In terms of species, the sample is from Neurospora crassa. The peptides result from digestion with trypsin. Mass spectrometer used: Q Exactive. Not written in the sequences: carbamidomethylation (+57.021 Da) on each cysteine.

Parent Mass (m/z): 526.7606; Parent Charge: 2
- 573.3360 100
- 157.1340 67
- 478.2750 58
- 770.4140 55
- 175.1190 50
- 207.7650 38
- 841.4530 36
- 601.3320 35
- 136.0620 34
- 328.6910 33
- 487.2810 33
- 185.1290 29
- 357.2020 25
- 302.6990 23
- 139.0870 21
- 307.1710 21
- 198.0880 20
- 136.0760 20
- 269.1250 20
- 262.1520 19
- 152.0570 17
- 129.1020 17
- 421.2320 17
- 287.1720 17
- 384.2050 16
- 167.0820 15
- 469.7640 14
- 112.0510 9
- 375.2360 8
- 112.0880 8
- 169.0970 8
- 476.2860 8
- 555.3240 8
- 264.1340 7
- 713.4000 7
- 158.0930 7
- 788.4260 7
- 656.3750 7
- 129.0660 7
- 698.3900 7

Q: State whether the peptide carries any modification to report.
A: Yes, the peptide is modified: phosphorylation on T5.

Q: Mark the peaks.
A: 573.34 (y(5)), 157.13 (a(2)), 770.41 (y(8)-H3PO4), 175.12 (y(1)), 841.45 (y(9)-H3PO4), 328.69 (y(6)-H3PO4^2), 185.13 (b(2)), 357.20 (y(7)-H3PO4^2), 262.15 (y(2)), 421.23 (y(9)-H3PO4^2), 287.17 (y(5)^2), 375.24 (y(3)), 112.09 (immonium R-NH3), 476.29 (y(4)), 555.32 (y(5)-H2O), 713.40 (y(7)-H3PO4), 158.09 (y(1)-NH3), 656.38 (y(6)-H3PO4), 129.07 (internal AG)

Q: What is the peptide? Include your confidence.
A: IAGGT(ph)PTISR (confidence 99%)

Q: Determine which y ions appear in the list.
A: y1, y2, y3, y4 and y5.

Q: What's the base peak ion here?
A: It is y(5) at m/z 573.3360: the last 5 residues (PTISR), charge 1+.

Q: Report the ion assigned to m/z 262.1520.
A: Assignment for m/z 262.1520: y(2), i.e. the last 2 residues (SR), charge 1+.